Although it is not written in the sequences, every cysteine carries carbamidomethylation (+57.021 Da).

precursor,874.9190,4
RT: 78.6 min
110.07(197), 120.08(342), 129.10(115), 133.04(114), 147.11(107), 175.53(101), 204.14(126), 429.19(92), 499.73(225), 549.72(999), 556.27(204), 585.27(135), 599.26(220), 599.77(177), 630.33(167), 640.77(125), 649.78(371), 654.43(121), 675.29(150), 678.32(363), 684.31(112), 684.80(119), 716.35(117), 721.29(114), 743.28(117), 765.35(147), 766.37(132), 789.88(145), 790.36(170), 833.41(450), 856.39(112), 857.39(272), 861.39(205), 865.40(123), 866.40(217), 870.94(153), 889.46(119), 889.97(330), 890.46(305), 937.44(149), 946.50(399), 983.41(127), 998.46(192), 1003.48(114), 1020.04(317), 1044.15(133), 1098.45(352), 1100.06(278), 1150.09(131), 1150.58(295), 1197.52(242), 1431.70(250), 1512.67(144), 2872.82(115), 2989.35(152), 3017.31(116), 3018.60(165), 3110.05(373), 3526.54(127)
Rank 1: NHIHSCFSDVTCFLLPHPGLQVATSPN(deam)FDGK
Confidence in the match: 0.90
Lower-ranked matches: nothing close
Theoretical neutral mass: 3495.6340 Da | Precursor error: +3.7 ppm | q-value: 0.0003 | Source protein: Atlastin-3 (Atl3, Q91YH5) | Observed mass: 3495.647 Da | Order taken from the database: N1-S8, P16-H17, P18-V22, P26-D29
Explained peaks: [(147.11, "y1"), (204.14, "y2"), (678.32, "y6"), (765.35, "y7"), (866.40, "y8"), (937.44, "y9"), (1431.70, "y14"), (716.35, "y14 2+"), (833.41, "y16 2+"), (889.97, "y17 2+"), (946.50, "y18 2+"), (1020.04, "y19 2+"), (1100.06, "y20 2+"), (1150.58, "y21 2+"), (983.41, "b8"), (1098.45, "b9"), (549.72, "b9 2+"), (1197.52, "b10"), (599.26, "b10 2+"), (649.78, "b11 2+"), (129.10, "y1-H2O"), (630.33, "y12-H2O 2+"), (640.77, "b11-H2O 2+"), (721.29, "b12-NH3 2+"), (110.07, "H immonium"), (120.08, "F immonium"), (133.04, "C(cam) immonium")]

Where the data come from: Organism of origin: Mus musculus. Nuclear/cytoplasmic protein kit extraction, sonication, acetone precipitation, trypsin digestion, DTT/IAA; nanoLC (EASY-nLC 1200, 25 cm C18, 90 min gradient) on Orbitrap Exploris 480 with FAIMS (-45/-65 V), DDA top-25 HCD. Sample details: material: primary myoblasts; genotype: floxed control (Tnf flox); time: 2 days differentiation; extract: cytoplasmic protein fraction. Digestion protease: trypsin. Instrument = Orbitrap Exploris 480; fragmentation = HCD.